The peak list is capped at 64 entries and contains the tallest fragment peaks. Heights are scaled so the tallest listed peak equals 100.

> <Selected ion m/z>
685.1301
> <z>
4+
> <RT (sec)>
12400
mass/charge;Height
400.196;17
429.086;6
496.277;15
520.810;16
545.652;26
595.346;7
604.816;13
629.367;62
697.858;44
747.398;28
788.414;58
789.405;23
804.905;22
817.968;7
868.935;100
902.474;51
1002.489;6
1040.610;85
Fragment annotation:
1040.610: y9
520.810: y9²⁺
817.968: y15²⁺
545.652: y15³⁺
400.196: b3
788.414: b7
1002.489: b9
496.277: int PDGLL
595.346: int PDGLLV
Rank 1: YVHIGFAVDTPDGLLVPVIKNVDQK 60%
Measured neutral mass: 2736.491 Da

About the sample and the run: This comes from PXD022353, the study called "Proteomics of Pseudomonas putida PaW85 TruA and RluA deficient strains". Taxon: Pseudomonas putida KT2440. Recorded for this sample: strain: PaW85 (KT2440 isogenic); material: whole cells; genotype: rluA deletion; medium: M9 glucose + casamino acids; time: mid-log phase. Digestion: trypsin. Measurements were performed with LTQ Orbitrap XL as the instrument.